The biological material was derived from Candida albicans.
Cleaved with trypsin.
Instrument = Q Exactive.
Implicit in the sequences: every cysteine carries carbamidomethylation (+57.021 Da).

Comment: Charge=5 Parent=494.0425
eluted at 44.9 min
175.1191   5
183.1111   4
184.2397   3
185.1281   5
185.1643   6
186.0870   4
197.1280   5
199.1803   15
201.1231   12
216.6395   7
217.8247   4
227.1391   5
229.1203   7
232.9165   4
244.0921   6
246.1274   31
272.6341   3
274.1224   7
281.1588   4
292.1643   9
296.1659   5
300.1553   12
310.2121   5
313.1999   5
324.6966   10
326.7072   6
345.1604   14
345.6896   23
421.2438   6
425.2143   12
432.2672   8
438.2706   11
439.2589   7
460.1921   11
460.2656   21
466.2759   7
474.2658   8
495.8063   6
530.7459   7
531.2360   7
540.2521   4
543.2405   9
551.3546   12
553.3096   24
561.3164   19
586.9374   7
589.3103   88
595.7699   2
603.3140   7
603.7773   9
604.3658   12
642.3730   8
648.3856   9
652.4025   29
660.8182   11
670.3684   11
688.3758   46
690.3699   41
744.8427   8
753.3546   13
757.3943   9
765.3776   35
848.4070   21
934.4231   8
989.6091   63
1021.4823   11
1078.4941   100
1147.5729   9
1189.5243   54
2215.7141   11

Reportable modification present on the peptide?
None to report.

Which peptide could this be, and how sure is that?
GRVFEVCLADLQGSEDHSYRK 99%

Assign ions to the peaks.
y3 (466.2759); y4 (553.3096); y5 (690.3699); y5 2+ (345.6896); y7 (934.4231); y8 (1021.4823); y9 (1078.4941); y10 2+ (603.7773); y13 2+ (753.3546); b3 (313.1999); b4 (460.2656); b5 (589.3103); b6 (688.3758); b7 (848.4070); b10 (1147.5729); y9-H2O 2+ (530.7459); y9-NH3 2+ (531.2360); y10-NH3 (1189.5243); y13-NH3 2+ (744.8427); b3-NH3 (296.1659); b6-H2O (670.3684); a5 (561.3164); internal LA (185.1281); internal QG (186.0870); internal EV-CO (201.1231); internal EV (229.1203); internal CL-CO (246.1274); internal CL (274.1224); internal LAD (300.1553); internal CLA (345.1604)

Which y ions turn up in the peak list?
y3, y4, y5, y7, y8, y9, y10 and y13.

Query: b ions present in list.
b3, b4, b5, b6, b7 and b10.